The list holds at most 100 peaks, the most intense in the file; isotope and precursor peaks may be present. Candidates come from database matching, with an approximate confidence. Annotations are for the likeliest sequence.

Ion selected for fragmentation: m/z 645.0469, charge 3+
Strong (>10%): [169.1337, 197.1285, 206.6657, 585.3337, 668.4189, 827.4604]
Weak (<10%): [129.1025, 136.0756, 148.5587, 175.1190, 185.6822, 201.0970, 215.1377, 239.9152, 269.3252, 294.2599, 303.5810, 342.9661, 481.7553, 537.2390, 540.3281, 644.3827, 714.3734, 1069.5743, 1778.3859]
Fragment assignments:
175.1190  y1 +R
585.3337  y5
714.3734  y6 +E
827.4604  y7 +I
1069.5743  y9 +EI
540.3281  b5
668.4189  b6 +K
Proposed peptide: VRINGKPVEIIEPEIAR (0.90)
Modifications: none
Elemental formula: C86H149N25O25
Calculated mass: 1932.1156 Da
Precursor error: +1.7 ppm
Intensity explained: 31%
Bonds covered: 7 of 16
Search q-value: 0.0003
From protein: Small ribosomal subunit protein uS9 (rps9, Q8U0E7)
Residues: 26-42

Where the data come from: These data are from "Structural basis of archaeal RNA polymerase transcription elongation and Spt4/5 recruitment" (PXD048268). The biological source of the sample is Pyrococcus furiosus. Recorded for this sample: material: His-tag affinity eluate from cell lysate; genotype: His-tagged rpoD (RNA polymerase subunit D); treatment: pulldown bait: His-tagged RNA polymerase; time: 12 hours growth; medium: half-strength SME with yeast extract, peptone, pyruvate; setting: 95 °C, anaerobic. For digestion, trypsin was used. The peptides were measured on Q Exactive HF.